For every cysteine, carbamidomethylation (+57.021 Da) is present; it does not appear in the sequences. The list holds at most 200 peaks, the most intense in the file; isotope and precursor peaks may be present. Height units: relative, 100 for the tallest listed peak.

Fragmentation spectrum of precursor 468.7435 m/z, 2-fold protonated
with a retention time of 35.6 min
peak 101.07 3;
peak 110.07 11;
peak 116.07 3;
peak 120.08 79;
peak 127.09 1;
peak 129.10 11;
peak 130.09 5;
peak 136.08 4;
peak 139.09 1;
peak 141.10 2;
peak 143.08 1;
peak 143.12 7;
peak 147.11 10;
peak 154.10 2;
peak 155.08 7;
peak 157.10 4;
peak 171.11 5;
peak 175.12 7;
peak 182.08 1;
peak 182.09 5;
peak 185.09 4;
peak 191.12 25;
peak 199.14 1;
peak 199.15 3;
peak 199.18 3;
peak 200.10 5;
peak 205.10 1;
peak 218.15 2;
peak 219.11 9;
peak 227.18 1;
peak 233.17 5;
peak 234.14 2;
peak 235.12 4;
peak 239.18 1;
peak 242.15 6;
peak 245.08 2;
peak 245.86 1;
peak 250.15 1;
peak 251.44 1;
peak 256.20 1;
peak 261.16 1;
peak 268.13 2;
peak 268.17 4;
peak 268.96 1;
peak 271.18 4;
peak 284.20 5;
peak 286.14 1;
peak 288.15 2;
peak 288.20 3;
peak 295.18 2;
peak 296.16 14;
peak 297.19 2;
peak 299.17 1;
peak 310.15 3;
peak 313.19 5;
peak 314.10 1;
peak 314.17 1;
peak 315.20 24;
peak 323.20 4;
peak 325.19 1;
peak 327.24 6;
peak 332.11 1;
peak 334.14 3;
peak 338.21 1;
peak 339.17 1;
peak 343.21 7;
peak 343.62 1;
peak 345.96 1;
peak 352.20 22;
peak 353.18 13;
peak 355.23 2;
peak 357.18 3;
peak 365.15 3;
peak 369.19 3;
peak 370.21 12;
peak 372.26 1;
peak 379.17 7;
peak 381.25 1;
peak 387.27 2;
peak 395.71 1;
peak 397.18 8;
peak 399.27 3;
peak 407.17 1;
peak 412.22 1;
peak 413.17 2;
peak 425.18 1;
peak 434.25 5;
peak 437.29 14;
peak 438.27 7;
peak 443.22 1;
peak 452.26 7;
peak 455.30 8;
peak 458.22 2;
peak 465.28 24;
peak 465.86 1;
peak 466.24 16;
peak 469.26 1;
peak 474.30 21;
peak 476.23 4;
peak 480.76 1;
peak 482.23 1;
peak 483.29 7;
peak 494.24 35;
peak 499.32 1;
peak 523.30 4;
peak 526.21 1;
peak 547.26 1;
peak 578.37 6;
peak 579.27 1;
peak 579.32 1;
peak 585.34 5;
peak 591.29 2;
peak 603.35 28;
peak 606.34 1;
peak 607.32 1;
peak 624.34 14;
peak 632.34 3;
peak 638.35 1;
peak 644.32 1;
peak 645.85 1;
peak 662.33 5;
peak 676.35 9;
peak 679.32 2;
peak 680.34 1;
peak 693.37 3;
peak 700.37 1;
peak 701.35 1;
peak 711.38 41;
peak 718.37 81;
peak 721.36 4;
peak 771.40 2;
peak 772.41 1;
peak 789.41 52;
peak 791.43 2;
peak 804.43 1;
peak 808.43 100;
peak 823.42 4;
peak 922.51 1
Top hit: FADESVIR (99%)
Formula: C41H65N11O14 | Calculated mass: 935.4712 Da | Error: +1.3 ppm | Source protein: GTPase Obg (obg, A0A0B7H107) | Position in protein: 4-11 | Observed mass: 935.472 Da | Order not fixed by the main ion series: none
Annotated peaks: y1 +R = 175.12; y2 +I = 288.20; y3 +V = 387.27; y4 +S = 474.30; y5 +E = 603.35; y6 +D = 718.37; y7 +A = 789.41; b2 +FA = 219.11; b3 +D = 334.14; y2-NH3 = 271.18; y5-H2O = 585.34; y6-H2O = 700.37; y6-NH3 = 701.35; y7-H2O = 771.40; a2 = 191.12; internal DES-H2O = 314.10; internal DES = 332.11; imm(F) = 120.08; y7-H2O isotope = 772.41
Further peaks fit a co-eluting peptide: QALGIIPSTAHPAK (3+, m/z 468.61): y1 = 147.11; b2 = 200.10; y2 = 218.15; b3 = 313.19; y3 = 315.20; b4 = 370.21; y4 = 452.26; b5 = 483.29; y5 = 523.30; y6 = 624.34; y7 = 711.38; y8 = 808.43

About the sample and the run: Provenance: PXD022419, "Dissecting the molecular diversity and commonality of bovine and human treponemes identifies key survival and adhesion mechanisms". Sample details: organism: Treponema phagedenis; material: cell pellet. Proteins were subjected to digestion with trypsin. Recorded on Q Exactive.